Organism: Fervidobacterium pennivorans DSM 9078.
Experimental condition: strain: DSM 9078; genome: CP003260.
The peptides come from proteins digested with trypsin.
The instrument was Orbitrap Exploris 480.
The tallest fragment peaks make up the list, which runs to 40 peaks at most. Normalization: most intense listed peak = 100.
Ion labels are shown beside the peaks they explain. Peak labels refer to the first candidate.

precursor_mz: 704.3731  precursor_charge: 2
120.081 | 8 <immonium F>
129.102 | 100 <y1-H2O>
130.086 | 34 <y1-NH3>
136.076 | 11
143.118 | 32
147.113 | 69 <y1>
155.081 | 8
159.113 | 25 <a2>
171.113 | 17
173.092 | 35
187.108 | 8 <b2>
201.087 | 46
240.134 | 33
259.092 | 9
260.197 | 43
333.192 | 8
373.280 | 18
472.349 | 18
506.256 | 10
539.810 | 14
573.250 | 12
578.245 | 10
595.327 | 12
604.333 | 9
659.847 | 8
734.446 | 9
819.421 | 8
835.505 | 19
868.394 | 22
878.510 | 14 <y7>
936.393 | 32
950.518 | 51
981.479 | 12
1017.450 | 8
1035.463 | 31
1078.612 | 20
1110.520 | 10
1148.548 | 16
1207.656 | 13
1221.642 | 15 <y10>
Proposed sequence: SVDEVIVRDFTK - 90%
Monoisotopic mass: 1406.7405 Da
Error: -6.3 ppm
Matched intensity: 31%
Backbone bonds with an ion: 3 of 11
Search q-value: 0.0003
Protein: Uncharacterized protein (Ferpe_0543, H9UAY8)
Protein positions: 267-278
Precursor neutral mass: 1406.732 Da
Residues whose order the peaks leave open: S1-V2, D3-V5, I6-T11